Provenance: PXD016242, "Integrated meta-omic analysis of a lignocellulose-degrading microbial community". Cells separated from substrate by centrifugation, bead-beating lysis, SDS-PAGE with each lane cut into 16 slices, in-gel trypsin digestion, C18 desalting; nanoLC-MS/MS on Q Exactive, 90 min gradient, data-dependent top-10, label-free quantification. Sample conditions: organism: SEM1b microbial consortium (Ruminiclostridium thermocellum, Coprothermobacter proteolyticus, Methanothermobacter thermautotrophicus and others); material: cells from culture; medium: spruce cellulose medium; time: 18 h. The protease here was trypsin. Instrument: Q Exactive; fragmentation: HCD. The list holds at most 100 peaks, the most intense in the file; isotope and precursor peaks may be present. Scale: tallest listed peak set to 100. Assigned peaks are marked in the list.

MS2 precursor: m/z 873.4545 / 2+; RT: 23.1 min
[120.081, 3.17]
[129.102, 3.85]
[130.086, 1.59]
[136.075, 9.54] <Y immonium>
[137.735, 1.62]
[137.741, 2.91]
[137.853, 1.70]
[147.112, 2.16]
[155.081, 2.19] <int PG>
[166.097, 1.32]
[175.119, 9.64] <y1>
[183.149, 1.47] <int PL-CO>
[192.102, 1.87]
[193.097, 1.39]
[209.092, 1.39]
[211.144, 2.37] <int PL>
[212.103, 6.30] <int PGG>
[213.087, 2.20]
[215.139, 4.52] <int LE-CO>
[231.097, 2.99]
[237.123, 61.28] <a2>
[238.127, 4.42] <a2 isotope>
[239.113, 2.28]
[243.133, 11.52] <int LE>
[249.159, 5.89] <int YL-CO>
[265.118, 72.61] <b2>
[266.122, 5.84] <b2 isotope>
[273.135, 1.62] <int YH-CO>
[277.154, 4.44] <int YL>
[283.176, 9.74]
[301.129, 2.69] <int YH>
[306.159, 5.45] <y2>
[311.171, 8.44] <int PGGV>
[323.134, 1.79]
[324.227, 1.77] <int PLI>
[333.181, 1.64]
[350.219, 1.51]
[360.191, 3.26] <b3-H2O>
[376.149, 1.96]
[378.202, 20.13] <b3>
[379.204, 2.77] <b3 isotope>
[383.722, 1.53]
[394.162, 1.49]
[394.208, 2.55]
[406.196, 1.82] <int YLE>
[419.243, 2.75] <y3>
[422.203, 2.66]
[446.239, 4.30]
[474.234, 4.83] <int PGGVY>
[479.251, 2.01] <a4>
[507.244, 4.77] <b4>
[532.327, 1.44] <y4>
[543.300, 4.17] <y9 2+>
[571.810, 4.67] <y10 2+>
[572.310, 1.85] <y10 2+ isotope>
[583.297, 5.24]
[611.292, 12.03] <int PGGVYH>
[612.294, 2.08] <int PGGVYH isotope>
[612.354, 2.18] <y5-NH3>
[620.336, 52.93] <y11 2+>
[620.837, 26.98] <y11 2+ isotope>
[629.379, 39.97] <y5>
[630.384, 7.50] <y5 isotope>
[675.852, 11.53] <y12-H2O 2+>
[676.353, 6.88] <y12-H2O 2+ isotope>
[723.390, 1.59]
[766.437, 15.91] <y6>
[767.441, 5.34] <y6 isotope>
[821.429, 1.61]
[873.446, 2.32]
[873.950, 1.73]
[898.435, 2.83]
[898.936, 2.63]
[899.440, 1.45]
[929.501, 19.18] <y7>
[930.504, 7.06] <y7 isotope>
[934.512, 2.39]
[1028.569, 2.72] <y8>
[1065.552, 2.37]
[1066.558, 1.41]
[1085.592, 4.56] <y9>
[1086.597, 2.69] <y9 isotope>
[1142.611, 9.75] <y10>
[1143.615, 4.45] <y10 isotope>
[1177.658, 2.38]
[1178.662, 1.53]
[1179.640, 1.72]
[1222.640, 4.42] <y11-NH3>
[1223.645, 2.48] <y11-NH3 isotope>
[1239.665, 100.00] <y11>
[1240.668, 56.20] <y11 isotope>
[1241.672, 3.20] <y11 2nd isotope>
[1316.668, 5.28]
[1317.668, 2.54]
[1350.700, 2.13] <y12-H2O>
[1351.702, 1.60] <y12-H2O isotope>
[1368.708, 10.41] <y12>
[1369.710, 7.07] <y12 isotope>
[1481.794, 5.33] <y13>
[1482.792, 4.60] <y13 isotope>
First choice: TYLEPGGVYHPLIMR
Confidence in the match: 99%
Formula: C81H124N20O21S; Cleavages seen: 13 of 14; Protein match: Fe-S oxidoreductase (COPRO5265_1239, B5Y9U8); Position in protein: 51-65; Measured neutral mass: 1744.894 Da